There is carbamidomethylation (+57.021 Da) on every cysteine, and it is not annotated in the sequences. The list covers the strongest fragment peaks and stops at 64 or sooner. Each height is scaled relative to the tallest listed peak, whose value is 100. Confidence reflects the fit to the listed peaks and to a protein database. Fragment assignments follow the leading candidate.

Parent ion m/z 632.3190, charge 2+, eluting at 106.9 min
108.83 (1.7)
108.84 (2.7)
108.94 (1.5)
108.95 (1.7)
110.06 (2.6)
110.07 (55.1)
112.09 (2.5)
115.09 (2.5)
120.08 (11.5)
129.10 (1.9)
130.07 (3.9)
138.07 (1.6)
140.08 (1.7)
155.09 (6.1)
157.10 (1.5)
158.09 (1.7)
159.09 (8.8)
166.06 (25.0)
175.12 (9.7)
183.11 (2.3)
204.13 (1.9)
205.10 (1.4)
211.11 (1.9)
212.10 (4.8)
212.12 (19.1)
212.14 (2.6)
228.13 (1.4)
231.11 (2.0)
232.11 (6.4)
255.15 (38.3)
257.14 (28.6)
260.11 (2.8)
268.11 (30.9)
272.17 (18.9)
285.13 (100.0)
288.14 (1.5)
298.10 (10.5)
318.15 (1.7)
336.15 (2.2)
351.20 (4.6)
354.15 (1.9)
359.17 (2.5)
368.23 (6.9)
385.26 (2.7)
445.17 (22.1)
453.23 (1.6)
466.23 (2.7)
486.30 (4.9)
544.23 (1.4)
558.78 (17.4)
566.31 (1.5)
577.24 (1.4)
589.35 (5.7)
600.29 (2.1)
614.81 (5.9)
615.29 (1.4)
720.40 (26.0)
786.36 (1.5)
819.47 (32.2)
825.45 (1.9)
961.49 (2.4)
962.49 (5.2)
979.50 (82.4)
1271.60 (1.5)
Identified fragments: 175.12 y1 +R, 272.17 y2 +P, 385.26 y3 +L, 486.30 y4 +T, 720.40 y6 +SF, 819.47 y7 +V, 979.50 y8 +C, 558.78 y9^2 +H, 285.13 b2 +FH, 445.17 b3 +C, 544.23 b4 +V, 158.09 y1-NH3, 255.15 y2-NH3, 368.23 y3-NH3, 961.49 y8-H2O, 962.49 y8-NH3, 257.14 a2, 232.11 int CV-CO, 260.11 int CV, 298.10 int HC, 110.07 immonium H, 112.09 immonium R-NH3, 120.08 immonium F
Peptide call: FHCVSFTLPR 99%
Molecular formula: C58H86N16O14S
Calculated monoisotopic mass: 1262.6230 Da
Matched intensity: 74%
Cleavages seen: 8 of 9
Peptide ends: one end was not made by the enzyme

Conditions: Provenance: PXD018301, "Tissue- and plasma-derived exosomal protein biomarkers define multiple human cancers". The study covers Homo sapiens and Mus musculus. Recorded for this sample: material: exosomes from cell culture supernatant; extract: sequential ultracentrifugation, tryptic digest. The enzyme used for digestion was trypsin. Fragment ions were generated by HCD.